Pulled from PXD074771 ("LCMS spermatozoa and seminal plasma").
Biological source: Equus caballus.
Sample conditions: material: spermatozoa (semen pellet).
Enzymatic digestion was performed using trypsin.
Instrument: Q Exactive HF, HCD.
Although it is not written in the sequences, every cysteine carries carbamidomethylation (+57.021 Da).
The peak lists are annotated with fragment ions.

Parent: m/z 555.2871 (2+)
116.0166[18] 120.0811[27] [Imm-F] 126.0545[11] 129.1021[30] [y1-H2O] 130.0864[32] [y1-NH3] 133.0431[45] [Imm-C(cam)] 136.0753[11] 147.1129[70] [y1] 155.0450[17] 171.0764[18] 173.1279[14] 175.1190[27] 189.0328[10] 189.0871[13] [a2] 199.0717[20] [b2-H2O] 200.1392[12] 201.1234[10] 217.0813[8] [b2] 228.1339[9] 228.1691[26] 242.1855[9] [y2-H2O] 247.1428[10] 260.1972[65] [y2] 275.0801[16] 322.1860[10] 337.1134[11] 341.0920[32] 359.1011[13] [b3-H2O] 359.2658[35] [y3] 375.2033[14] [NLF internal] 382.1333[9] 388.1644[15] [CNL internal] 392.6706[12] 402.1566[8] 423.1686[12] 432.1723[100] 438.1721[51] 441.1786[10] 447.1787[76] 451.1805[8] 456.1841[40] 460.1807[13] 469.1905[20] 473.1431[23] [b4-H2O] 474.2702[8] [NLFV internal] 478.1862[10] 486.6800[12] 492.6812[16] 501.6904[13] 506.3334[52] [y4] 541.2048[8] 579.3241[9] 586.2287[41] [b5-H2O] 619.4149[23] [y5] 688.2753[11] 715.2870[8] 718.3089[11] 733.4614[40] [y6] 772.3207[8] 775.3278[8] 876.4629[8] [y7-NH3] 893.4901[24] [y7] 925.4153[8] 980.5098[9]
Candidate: ESCNLFVLK (99%)
Modified residues: only the fixed ones | Formula: C49H80N12O15S | Precursor mass error: +0.9 ppm | Explained intensity: 45% | Bonds covered: 7 of 8 | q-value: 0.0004 | Protein match: 72 kDa type IV collagenase (MMP2, A0A3Q2H348) | Organism: Equus caballus | Precursor neutral mass: 1108.560 Da | Order taken from the database: E1-S2